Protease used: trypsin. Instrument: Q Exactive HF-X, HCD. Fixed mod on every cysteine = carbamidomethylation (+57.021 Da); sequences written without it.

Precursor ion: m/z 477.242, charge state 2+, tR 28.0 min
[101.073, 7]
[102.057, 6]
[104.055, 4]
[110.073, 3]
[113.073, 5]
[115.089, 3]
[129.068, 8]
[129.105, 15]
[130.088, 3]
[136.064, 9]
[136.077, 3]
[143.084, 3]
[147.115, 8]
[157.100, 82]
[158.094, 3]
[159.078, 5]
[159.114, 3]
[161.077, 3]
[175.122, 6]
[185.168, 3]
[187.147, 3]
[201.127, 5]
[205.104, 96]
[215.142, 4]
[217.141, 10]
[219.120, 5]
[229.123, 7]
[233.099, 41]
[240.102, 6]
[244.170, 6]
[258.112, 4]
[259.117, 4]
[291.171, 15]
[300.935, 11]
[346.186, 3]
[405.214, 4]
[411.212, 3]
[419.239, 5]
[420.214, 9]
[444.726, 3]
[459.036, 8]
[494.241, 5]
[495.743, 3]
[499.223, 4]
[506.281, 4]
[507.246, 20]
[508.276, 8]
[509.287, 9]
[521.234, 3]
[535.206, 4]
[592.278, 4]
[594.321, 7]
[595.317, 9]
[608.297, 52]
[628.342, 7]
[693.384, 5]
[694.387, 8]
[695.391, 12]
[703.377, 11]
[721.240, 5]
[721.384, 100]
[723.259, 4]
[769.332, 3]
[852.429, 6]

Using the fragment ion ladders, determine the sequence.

The precursor sits at m/z 477.242 with charge 2+, so the neutral mass is 952.469 Da.

y ladder from the C-terminus, baseline water + proton = 19.018:
y1 147.115: +128.097 = K
y3 291.171: +144.056 = a gap, perhaps G + S
y4 420.214: +129.043 = E
y5 507.246: +87.032 = S
y6 608.297: +101.051 = T
y7 721.384: +113.087 = L/I
y8 852.429: +131.045 = M
The gap from the last y ion to the whole peptide (MH+) is 101.05, which corresponds to T

Reading from the N-terminal end, the b series starts at a proton (1.007):
b2 233.099: +232.092 = a gap, perhaps M + T
b3 346.186: +113.087 = L/I

Result: TMLTSE(144.056 Da)K, incomplete where a mass is shown. Each L may be isoleucine.

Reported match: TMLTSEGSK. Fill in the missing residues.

144.056 Da is GS, whose residues add up to 144.053.
The whole peptide comes to 952.454 Da, against 952.469 measured.

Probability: 99%
Identified fragments: {"y7": 721.384, "a2": 205.104, "y6": 608.297, "b2": 233.099, "y5": 507.246, "y1-H2O": 129.105, "y3": 291.171, "y7-H2O": 703.377, "y4": 420.214, "y1": 147.115, "y8": 852.429, "immonium E": 102.057, "immonium M": 104.055, "LT internal": 215.142, "y1-NH3": 130.088, "LT-CO internal": 187.147, "b3": 346.186}